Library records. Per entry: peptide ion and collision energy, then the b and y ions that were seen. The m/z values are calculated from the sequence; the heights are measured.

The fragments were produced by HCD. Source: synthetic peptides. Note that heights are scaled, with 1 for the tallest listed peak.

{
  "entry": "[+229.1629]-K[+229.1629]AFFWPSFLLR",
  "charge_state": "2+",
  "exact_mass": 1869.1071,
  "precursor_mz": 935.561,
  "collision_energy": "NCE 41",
  "masses": [175.119,288.203,401.287,548.355,569.844,587.428,618.371,658.465,661.887,732.440,791.963,805.534,918.520,952.602,1065.588,1138.681,1283.693,1322.766,1469.835,1696.003],
  "heights": [1.00,0.13,0.11,0.18,0.85,0.63,0.08,0.35,0.42,0.41,0.06,0.56,0.22,0.70,0.20,0.33,0.40,0.06,0.06,0.18],
  "label": ["y1","y2","y3","y4","b5²⁺","b1","b6²⁺","b2","b7²⁺","y6","b9²⁺","b3","y7","b4","y8","b5","y10","b7","b8","b10"]
}

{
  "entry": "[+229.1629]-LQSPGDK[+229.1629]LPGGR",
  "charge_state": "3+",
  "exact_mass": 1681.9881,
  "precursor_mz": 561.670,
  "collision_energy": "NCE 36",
  "masses": [175.119,343.254,386.215,428.782,471.313,486.295,499.299,558.345,563.333,592.856,606.849,649.398,670.878,712.419,726.435,754.945,827.446,856.557,1028.605,1125.658,1212.690],
  "heights": [0.19,0.28,0.33,1.00,0.23,0.02,0.09,0.28,0.30,0.44,0.23,0.60,0.30,0.05,0.07,0.30,0.49,0.07,0.05,0.12,0.07],
  "label": ["y1","b1","y4","y6²⁺","b2","y7²⁺","y5","b3","y9²⁺","b7²⁺","y10²⁺","b8²⁺","y11²⁺","b5","b10²⁺","b11²⁺","b6","y6","y8","y9","y10"]
}

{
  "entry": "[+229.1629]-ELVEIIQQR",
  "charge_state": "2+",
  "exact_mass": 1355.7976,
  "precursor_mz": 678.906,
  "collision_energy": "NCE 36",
  "masses": [175.119,303.178,359.213,431.236,472.297,544.320,571.365,657.404,700.408,786.447,813.492,885.515,926.576,998.599,1054.635],
  "heights": [0.32,0.06,0.43,0.06,0.30,0.09,0.29,0.30,1.00,0.23,0.76,0.25,0.28,0.39,0.10],
  "label": ["y1","y2","b1","y3","b2","y4","b3","y5","b4","y6","b5","y7","b6","y8","b7"]
}

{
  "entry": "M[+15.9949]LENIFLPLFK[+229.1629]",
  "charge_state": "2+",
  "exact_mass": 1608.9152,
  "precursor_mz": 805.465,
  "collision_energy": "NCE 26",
  "masses": [261.127,376.276,390.169,504.212,523.344,617.296,636.428,733.481,764.365],
  "heights": [0.15,0.11,0.12,0.11,0.09,0.15,0.03,1.00,0.06],
  "label": ["b2","y1","b3","b4","y2","b5","y3","y4","b6"]
}

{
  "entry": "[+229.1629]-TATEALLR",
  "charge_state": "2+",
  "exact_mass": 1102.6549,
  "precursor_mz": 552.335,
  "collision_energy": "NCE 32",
  "masses": [175.119,288.203,331.218,401.287,402.255,472.324,503.303,601.367,632.345,702.414,703.382,773.452,816.466,929.551],
  "heights": [1.00,0.06,0.19,0.03,0.10,0.49,0.10,0.05,0.59,0.14,0.81,0.28,0.98,0.38],
  "label": ["y1","y2","b1","y3","b2","y4","b3","y5","b4","y6","b5","y7","b6","b7"]
}

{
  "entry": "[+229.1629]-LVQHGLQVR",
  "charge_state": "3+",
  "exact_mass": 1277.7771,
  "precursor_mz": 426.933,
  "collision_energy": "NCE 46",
  "masses": [175.119,274.187,343.254,354.224,355.209,382.734,402.246,442.323,515.330,570.381,572.352,709.410],
  "heights": [0.27,0.06,1.00,0.04,0.01,0.03,0.06,0.48,0.07,0.23,0.28,0.04],
  "label": ["y1","y2","b1","b4²⁺","y6²⁺","b5²⁺","y3","b2","y4","b3","y5","y6"]
}